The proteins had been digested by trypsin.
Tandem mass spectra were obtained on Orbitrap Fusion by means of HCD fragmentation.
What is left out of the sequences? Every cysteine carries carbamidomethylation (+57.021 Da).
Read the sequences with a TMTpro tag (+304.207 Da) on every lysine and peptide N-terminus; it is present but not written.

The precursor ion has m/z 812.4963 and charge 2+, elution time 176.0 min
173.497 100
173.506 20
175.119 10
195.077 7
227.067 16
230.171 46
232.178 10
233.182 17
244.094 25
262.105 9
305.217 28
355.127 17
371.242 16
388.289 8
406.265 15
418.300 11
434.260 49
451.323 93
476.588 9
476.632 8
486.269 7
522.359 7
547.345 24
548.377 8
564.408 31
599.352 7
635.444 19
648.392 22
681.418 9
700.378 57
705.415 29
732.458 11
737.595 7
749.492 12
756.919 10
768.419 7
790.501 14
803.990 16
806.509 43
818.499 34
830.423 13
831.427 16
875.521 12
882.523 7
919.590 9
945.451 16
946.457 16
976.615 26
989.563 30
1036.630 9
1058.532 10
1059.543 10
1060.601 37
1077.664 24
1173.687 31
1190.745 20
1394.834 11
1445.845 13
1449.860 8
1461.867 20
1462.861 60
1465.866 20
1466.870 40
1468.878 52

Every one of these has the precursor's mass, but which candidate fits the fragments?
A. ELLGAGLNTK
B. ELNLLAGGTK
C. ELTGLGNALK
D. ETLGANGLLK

The answer is C, ELTGLGNALK.

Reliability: 90%
Peak labels:
305.22 → cleaved tag
406.27 → a1+
434.26 → b1+
451.32 → y1+
547.35 → b2+
564.41 → y2+
635.44 → y3+
648.39 → b3+
705.42 → b4+
732.46 → y4-NH3+
749.49 → y4+
790.50 → a5+
803.99 → precursor-NH3++
806.51 → y5+
818.50 → b5+
875.52 → b6+
919.59 → y6+
976.62 → y7+
989.56 → b7+
1060.60 → b8+
1077.66 → y8+
1173.69 → b9+
1190.75 → y9+